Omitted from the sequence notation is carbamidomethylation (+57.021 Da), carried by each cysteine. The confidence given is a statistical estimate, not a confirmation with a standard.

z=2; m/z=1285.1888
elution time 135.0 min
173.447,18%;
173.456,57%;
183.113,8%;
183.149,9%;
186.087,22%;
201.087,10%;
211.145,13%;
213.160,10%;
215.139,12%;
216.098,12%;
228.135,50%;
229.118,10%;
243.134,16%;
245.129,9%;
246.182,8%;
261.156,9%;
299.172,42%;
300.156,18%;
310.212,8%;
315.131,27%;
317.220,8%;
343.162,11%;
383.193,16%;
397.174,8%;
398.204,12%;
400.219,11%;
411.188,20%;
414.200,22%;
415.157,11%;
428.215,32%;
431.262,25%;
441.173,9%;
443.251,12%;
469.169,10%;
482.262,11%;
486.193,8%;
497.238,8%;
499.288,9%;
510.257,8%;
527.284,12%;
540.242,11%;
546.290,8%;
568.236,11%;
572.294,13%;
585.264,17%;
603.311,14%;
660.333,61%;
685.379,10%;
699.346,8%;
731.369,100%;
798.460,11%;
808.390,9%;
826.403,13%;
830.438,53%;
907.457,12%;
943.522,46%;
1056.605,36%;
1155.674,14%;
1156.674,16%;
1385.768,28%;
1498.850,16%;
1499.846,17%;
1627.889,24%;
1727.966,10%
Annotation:
- internal NA, 186.087
- internal AE, 201.087
- internal VL, 213.160
- internal LT, 215.139
- internal NT, 216.098
- b2, 228.135
- internal EV, 229.118
- internal EL, 243.134
- y2, 246.182
- b3, 299.172
- internal AEV, 300.156
- internal NAE, 315.131
- y3, 317.220
- internal EVN, 343.162
- a4, 400.219
- b4-NH3, 411.188
- internal NAEV, 414.200
- b4, 428.215
- y4, 431.262
- internal TVEL, 443.251
- a5, 499.288
- b5-NH3, 510.257
- b5, 527.284
- y5, 546.290
- y6, 603.311
- y7, 660.333
- y8, 731.369
- b8-NH3, 826.403
- y9, 830.438
- y10, 943.522
- y11, 1056.605
- y12, 1155.674
- y12 isotope, 1156.674
- y14, 1385.768
- y15, 1498.850
- y15 isotope, 1499.846
- y16, 1627.889
Best hit: LNAEVNTTVELTEVLLVAGGDNAVK
Probability: 0.98
PTMs: none
Formula: C111H189N29O40
Calculated mass: 2568.3647 Da
Precursor mass error: -0.6 ppm
Explained intensity: 72%
Order not fixed by the main ion series: L1-N2, N6-V9, T12-E13, V24-K25

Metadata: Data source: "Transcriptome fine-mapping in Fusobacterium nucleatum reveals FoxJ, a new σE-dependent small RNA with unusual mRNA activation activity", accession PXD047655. Derived from Fusobacterium nucleatum subsp. nucleatum ATCC 23726. Experimental condition: strain: ATCC 23726; material: cells; genome: NZ_CP028109.1. Protease for the digest: trypsin. The instrument in this experiment was Orbitrap Fusion; ions were fragmented by HCD.